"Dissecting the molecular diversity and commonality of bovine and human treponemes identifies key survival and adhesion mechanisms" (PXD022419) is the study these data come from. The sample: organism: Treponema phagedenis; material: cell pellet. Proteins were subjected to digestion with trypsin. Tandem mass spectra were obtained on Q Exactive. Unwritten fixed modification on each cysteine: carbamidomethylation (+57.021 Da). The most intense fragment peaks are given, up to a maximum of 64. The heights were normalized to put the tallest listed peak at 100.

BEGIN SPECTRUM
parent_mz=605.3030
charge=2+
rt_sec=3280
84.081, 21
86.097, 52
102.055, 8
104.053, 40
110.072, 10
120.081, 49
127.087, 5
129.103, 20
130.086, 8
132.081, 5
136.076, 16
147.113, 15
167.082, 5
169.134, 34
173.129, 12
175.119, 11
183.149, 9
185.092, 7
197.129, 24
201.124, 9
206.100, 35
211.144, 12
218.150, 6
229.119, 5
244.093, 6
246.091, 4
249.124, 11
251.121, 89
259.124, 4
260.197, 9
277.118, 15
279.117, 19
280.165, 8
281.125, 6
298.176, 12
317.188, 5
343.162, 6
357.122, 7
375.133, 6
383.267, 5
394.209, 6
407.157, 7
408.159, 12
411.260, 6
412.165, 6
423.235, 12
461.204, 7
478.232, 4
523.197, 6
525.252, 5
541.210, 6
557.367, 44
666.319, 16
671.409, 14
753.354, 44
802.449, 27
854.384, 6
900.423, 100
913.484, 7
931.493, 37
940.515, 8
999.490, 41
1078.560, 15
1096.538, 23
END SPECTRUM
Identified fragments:
147.11 → y1
260.20 → y2
557.37 → y5
671.41 → y6
802.45 → y7
931.49 → y8
1078.56 → y9
279.12 → b2
408.16 → b3
129.10 → y1-H2O
130.09 → y1-NH3
913.48 → y8-H2O
251.12 → a2
167.08 → int. PS-H2O
173.13 → int. SI-CO
185.09 → int. PS
201.12 → int. SI
246.09 → int. MN
249.12 → int. FE-CO
277.12 → int. FE
280.17 → int. PSI-H2O
298.18 → int. PSI
357.12 → int. EMN-H2O
375.13 → int. EMN
411.26 → int. PSII
84.08 → imm. K-NH3
86.10 → imm. L/I
102.06 → imm. E
104.05 → imm. M
120.08 → imm. F
Putative peptide: MFEMNPSIIK (confidence 99%)
Error: -1.6 ppm | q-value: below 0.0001 | Protein match: Uncharacterized protein (FUT82_08955, A0A0B7GSU9)
Further peaks fit a co-eluting peptide: IPVFSGADFTR, 2+, precursor 605.32. Ions: y1 175.12, b2 211.14, y3 423.24, y6 666.32, y7 753.35, y8 900.42, y9 999.49, y10 1096.54